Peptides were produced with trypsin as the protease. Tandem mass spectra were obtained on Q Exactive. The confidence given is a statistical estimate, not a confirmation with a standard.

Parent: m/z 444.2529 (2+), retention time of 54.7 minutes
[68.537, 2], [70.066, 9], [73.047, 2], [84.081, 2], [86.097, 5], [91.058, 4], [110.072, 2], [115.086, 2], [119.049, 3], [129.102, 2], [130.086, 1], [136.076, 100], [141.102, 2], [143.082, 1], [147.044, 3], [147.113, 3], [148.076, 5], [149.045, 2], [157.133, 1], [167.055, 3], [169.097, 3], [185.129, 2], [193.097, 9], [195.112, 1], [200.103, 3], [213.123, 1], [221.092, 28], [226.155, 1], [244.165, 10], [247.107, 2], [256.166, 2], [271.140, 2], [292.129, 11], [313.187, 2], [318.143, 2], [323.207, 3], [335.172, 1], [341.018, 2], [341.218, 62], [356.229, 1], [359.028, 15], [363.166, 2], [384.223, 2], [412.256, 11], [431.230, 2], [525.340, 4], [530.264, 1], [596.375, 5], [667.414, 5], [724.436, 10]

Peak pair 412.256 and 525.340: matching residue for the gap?
Subtraction gives 113.084, which matches the residue mass of leucine or isoleucine (L/I) (113.084).

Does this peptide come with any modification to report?
No, none to report.

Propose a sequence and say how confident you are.
YGAALAPPK
Probability correct: 99%
Other candidates: none found

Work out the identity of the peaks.
Imm-P 70.066 | Imm-K-17 84.081 | Imm-L/I 86.097 | int. AA-28 115.086 | y1-18 129.102 | y1-17 130.086 | Imm-Y 136.076 | int. AP-28 141.102 | int. AA 143.082 | y1 147.113 | int. AL-28 157.133 | int. AP 169.097 | int. AL 185.129 | a2 193.097 | int. PP 195.112 | int. GAA 200.103 | b2 221.092 | y2-18 226.155 | y2 244.165 | int. AAL 256.166 | b3 292.129 | int. GAAL 313.187 | y3-18 323.207 | a4 335.172 | y3 341.218 | b4 363.166 | y4 412.256 | y5 525.340 | y6 596.375 | y7 667.414 | y8 724.436

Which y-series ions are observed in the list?
y1, y2, y3, y4, y5, y6, y7 and y8.